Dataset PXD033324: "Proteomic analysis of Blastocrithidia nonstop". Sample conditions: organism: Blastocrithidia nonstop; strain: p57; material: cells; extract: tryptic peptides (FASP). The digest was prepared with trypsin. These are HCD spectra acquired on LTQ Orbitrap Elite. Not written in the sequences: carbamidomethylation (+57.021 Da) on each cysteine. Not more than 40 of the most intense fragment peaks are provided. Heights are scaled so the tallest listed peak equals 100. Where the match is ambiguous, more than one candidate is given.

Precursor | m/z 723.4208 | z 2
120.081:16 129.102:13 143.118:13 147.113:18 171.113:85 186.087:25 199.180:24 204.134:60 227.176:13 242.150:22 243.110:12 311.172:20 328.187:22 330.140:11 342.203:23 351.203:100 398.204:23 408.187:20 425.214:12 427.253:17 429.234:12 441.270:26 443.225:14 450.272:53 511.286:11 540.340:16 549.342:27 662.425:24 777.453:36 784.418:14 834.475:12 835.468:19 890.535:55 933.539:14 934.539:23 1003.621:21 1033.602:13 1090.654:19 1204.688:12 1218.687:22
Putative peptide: LGANSLLDIVVFGK
Chance of being right: 99%
PTMs: none; Molecular formula: C67H112N16O19; Monoisotopic mass: 1444.8290 Da; Intensity explained: 81%; Stretches of unproven order: L1-G2
Identified fragments: immonium F (120.081), y1-H2O (129.102), a2 (143.118), y1 (147.113), b2 (171.113), internal AN (186.087), internal LL-CO (199.180), y2 (204.134), internal LL (227.176), b3 (242.150), internal GAN (243.110), internal DIV (328.187), internal GANS (330.140), internal LLD (342.203), y3 (351.203), b5-H2O (425.214), internal DIVV (427.253), internal SLLD (429.234), internal LDIV (441.270), b5 (443.225), y4 (450.272), y5 (549.342), y6 (662.425), y7 (777.453), b8 (784.418), y8 (890.535), y9 (1003.621), y10 (1090.654), y11 (1204.688)